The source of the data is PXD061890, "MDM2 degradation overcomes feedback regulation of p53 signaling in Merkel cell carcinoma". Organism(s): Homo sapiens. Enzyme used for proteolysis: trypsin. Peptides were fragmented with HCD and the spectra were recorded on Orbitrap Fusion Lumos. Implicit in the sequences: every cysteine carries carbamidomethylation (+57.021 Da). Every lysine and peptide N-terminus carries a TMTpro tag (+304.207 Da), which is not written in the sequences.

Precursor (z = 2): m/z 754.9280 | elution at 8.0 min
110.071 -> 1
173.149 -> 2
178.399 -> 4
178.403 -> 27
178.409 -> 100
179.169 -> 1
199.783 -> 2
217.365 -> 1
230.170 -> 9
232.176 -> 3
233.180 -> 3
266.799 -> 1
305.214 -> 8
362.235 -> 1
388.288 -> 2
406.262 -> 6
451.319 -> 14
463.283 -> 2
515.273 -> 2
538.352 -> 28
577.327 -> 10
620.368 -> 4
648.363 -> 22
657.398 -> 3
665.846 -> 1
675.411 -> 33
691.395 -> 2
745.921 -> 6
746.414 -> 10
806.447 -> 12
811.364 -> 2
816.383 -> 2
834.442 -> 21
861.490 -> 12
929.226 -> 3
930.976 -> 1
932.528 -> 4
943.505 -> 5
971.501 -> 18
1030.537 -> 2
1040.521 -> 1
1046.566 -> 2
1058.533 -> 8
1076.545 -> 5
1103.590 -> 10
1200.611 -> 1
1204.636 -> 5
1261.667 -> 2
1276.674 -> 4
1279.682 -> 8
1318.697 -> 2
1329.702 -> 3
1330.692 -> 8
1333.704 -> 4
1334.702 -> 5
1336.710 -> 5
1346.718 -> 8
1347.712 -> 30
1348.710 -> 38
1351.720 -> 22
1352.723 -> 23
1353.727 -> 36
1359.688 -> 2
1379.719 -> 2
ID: TGNAWHSK (secure)
Formula: C55[13C]14H107N15[15N]4O18 | Calculated monoisotopic mass: 1507.8393 Da | Matched intensity: 39% | Bonds covered: 7 of 7 | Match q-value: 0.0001 | Source protein: Poly [ADP-ribose] polymerase 1 (PARP1, P09874) | Neutral mass: 1507.841 Da | Order taken from the database: none
Peak assignments:
110.071 -> 1 imm. H
173.149 -> 2 ?
178.399 -> 4 ?
178.403 -> 27 ?
178.409 -> 100 ?
179.169 -> 1 ?
199.783 -> 2 ?
217.365 -> 1 ?
230.170 -> 9 ?
232.176 -> 3 ?
233.180 -> 3 ?
266.799 -> 1 ?
305.214 -> 8 cleaved tag
362.235 -> 1 ?
388.288 -> 2 ?
406.262 -> 6 b1
451.319 -> 14 y1
463.283 -> 2 b2
515.273 -> 2 y6-NH3 2+
538.352 -> 28 y2
577.327 -> 10 b3
620.368 -> 4 a4
648.363 -> 22 b4
657.398 -> 3 y3-H2O
665.846 -> 1 ?
675.411 -> 33 y3
691.395 -> 2 ?
745.921 -> 6 p-H2O 2+
746.414 -> 10 p-NH3 2+
806.447 -> 12 a5
811.364 -> 2 ?
816.383 -> 2 ?
834.442 -> 21 b5
861.490 -> 12 y4
929.226 -> 3 ?
930.976 -> 1 ?
932.528 -> 4 y5
943.505 -> 5 a6
971.501 -> 18 b6
1030.537 -> 2 a7
1040.521 -> 1 b7-H2O
1046.566 -> 2 y6
1058.533 -> 8 b7
1076.545 -> 5 ?
1103.590 -> 10 y7
1200.611 -> 1 ?
1204.636 -> 5 ?
1261.667 -> 2 ?
1276.674 -> 4 ?
1279.682 -> 8 ?
1318.697 -> 2 ?
1329.702 -> 3 ?
1330.692 -> 8 ?
1333.704 -> 4 ?
1334.702 -> 5 ?
1336.710 -> 5 ?
1346.718 -> 8 ?
1347.712 -> 30 ?
1348.710 -> 38 ?
1351.720 -> 22 ?
1352.723 -> 23 ?
1353.727 -> 36 ?
1359.688 -> 2 ?
1379.719 -> 2 ?